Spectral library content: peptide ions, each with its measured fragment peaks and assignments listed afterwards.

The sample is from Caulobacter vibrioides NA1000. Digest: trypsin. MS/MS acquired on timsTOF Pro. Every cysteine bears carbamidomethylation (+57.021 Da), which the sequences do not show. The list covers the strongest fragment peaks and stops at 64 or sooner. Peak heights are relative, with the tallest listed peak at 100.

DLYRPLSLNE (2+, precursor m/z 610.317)
844.45 [100]
958.53 [84] b8
1073.56 [46]
548.28 [39] b4
758.42 [36] b6
1201.60 [33]
930.54 [30] a8
974.50 [29] y8-NH3
680.37 [25]
730.42 [25] a6
673.36 [15]
992.53 [15]
365.71 [13]
991.51 [12] y8
526.31 [11]
245.08 [11] y2-NH3
437.20 [10]
655.34 [10] y6-NH3
454.74 [10]
1056.56 [10]
526.28 [9]
617.33 [9]
828.45 [9] y7
537.79 [8]
827.44 [8] b7-H2O
433.26 [8] internal LYR
480.28 [8]
845.49 [8]
740.40 [7] b6-H2O
672.37 [7] y6
740.28 [7]
959.56 [7]
964.54 [7]
328.11 [7]
423.22 [7] b7^2
553.77 [7]
863.44 [7]
698.39 [7]
1012.58 [7]
695.84 [6]
537.28 [6]
913.53 [6]
1072.57 [6] b9
429.22 [6]
496.28 [6]
542.26 [6]
855.41 [6]
416.18 [6]
663.40 [6]
874.39 [5]
229.14 [5]
358.16 [5] y3-NH3
543.31 [5]
776.42 [5]
815.46 [5]
298.15 [5]
372.83 [5]
471.26 [5] b8-NH3^2
759.40 [5]
1009.50 [5]
923.51 [5]
307.19 [4]
597.32 [4]
682.41 [4]
Probability correct: 99%

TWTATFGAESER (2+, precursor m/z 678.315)
1068.49 [100] y10
648.29 [66] y6
795.36 [59] y7
896.41 [54] y8
967.45 [48] y9
1337.61 [43]
1050.48 [38] y10-H2O
1049.48 [33]
288.13 [32] b2
260.14 [29] a2
389.18 [16] b3
525.24 [14]
442.21 [13] b4-H2O
543.25 [12] b5-H2O
591.27 [11] y5
371.17 [11] b3-H2O
520.23 [9] y4
1208.55 [8]
1355.62 [7] prec
690.32 [7] b6-H2O
391.19 [7] y3
460.22 [7] b4
561.27 [6] b5
672.31 [6]
949.43 [5] y9-H2O
1220.55 [5]
878.40 [5] y8-H2O
619.28 [4] y11-H2O^2 13C
1320.60 [4]
618.78 [4] y11-H2O^2
627.79 [4] y11^2
414.21 [4]
1190.55 [4]
1068.43 [4]
660.30 [3]
532.26 [3]
708.33 [3] b6
341.16 [3]
272.12 [3]
601.27 [3]
243.11 [2]
416.19 [2]
662.33 [2]
498.23 [2]
610.28 [2]
747.34 [2] b7-H2O
818.38 [2] b8-H2O
517.24 [2]
680.34 [2] a6
647.79 [2]
515.26 [2]
568.25 [2]
516.74 [2]
403.20 [2]
777.35 [2] y7-H2O
765.36 [2] b7
375.18 [2]
256.13 [1]
631.24 [1]
260.12 [1]
274.13 [1]
554.26 [1]
647.30 [1]
968.41 [1]
Probability correct: 99%

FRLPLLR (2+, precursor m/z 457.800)
914.59 [100]
498.34 [14] y4
417.26 [9] b3
750.50 [8] y6-NH3
599.41 [8] a5
611.43 [8] y5
740.48 [6] b6
758.49 [6]
714.49 [5]
450.27 [5]
304.17 [4] b2
395.24 [4]
288.15 [4]
311.79 [3]
449.46 [3]
645.42 [3]
307.81 [3]
481.30 [3]
712.49 [3] a6
316.20 [3]
372.83 [3]
601.41 [2]
628.39 [2]
287.15 [2] b2-NH3
627.40 [2] b5
481.33 [2]
454.93 [2]
565.42 [2]
Probability correct: 98%

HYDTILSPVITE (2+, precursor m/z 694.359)
1026.52 [100] b9
830.40 [77] b7
743.37 [42] b6
812.39 [38] b7-H2O
927.45 [37] b8
1139.61 [36] b10
558.31 [28] y5
630.29 [22] b5
514.27 [18]
645.35 [15] y6
1032.54 [13]
602.30 [13]
621.83 [13]
513.77 [12] b9^2
1387.70 [12] prec
517.20 [11] b4
685.85 [11] prec-NH3^2
498.29 [8]
342.20 [8]
362.19 [8] y3
499.19 [8] b4-H2O
725.36 [7] b6-H2O
1037.52 [7]
256.17 [7]
249.10 [7] y2
612.27 [7] b5-H2O
927.46 [6]
411.26 [6] internal ILSP
480.28 [6]
621.33 [6]
455.73 [6]
310.21 [6] internal PVI
708.37 [6]
784.06 [5]
588.82 [5]
834.42 [5]
405.19 [5]
935.45 [5]
542.29 [5]
301.12 [5] b2
350.10 [5]
572.27 [4]
503.76 [4]
258.62 [4]
346.22 [4]
455.22 [4] b8-H2O^2
758.43 [4] y7
393.25 [4]
613.29 [4]
543.30 [4]
524.78 [4]
554.79 [4]
573.79 [4]
717.32 [4]
537.30 [4]
271.18 [4]
510.33 [4]
569.27 [4]
668.84 [4]
1000.55 [4]
413.20 [3]
505.25 [3]
910.44 [3]
215.13 [3]
Probability correct: 99%

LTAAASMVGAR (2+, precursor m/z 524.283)
833.43 [100] y9
620.32 [82] y6
691.35 [77] y7
762.39 [75] y8
934.48 [29] y10
268.16 [25] b3-H2O
533.28 [19] y5
673.34 [15] y7-H2O
968.51 [13]
402.24 [12] y4
410.23 [12] b5-H2O
815.42 [11] y9-H2O
515.28 [11] b6
703.41 [10]
916.46 [9] y10-H2O
692.33 [8]
302.17 [7]
834.46 [7]
402.25 [6]
246.15 [6] y2
550.29 [6]
744.39 [6] y8-H2O
717.29 [6]
442.70 [5]
620.29 [5]
272.17 [5]
311.02 [5]
586.99 [5]
279.15 [5]
689.36 [5]
424.23 [5]
686.35 [5]
752.30 [5]
343.14 [5]
481.21 [5]
690.39 [5]
400.18 [5]
402.18 [5]
296.14 [4]
780.39 [4]
504.22 [4]
479.26 [4]
351.18 [4]
286.15 [4] y3-NH3
339.21 [4] b4-H2O
341.17 [4]
416.20 [4]
515.30 [4]
616.32 [4]
520.25 [4]
990.55 [4]
448.20 [4]
833.39 [4]
282.18 [4]
304.18 [4]
486.24 [4]
513.27 [4]
775.44 [3]
342.14 [3]
357.18 [3]
377.16 [3]
381.70 [3] y8^2
590.33 [3]
632.32 [3]
Probability correct: 99%